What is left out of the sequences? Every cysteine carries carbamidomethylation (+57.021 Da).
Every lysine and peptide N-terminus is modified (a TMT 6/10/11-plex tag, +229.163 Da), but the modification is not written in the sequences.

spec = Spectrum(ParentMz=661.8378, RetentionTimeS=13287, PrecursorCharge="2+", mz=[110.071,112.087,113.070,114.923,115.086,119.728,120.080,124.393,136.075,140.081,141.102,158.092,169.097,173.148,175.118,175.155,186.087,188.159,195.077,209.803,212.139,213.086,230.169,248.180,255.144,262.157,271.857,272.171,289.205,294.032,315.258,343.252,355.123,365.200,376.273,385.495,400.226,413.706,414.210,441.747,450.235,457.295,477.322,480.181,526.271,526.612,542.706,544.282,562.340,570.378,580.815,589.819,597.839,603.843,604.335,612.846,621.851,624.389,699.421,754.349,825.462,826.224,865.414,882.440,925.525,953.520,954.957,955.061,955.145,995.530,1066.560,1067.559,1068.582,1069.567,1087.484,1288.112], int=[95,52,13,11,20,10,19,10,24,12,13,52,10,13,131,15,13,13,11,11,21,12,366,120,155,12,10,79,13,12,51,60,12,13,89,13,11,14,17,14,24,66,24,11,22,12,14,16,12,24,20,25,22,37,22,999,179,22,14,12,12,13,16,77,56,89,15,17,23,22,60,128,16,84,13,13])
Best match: INLES(ph)GGAPR
Estimated probability: 99%
Error: +1.2 ppm
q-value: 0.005
Species: Chlamydomonas reinhardtii
Observed mass: 1321.661 Da
Residues the ladder does not order: S5-G6, G7-A8
Marked peaks: 175.118 is y1 | 272.171 is y2 | 400.226 is y4 | 343.252 is b1 | 457.295 is b2 | 570.378 is b3 | 699.421 is b4 | 158.092 is y1-NH3 | 255.144 is y2-NH3 | 526.271 is y6-H3PO4 | 882.440 is y9-H3PO4 | 825.462 is b6-H3PO4 | 953.520 is b8-H3PO4 | 315.258 is a1 | 612.846 is parent-H3PO4++ | 141.102 is int AP-CO | 169.097 is int AP | 186.087 is int GGA | 112.087 is imm R-NH3 | 230.169 is intact tag

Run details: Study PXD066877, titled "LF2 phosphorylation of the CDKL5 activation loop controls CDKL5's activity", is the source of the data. The sample was sourced from Chlamydomonas reinhardtii. Experimental condition: method: TMT 6-plex, Q Exactive Plus. Protease for the digest: trypsin. Fragmentation by HCD.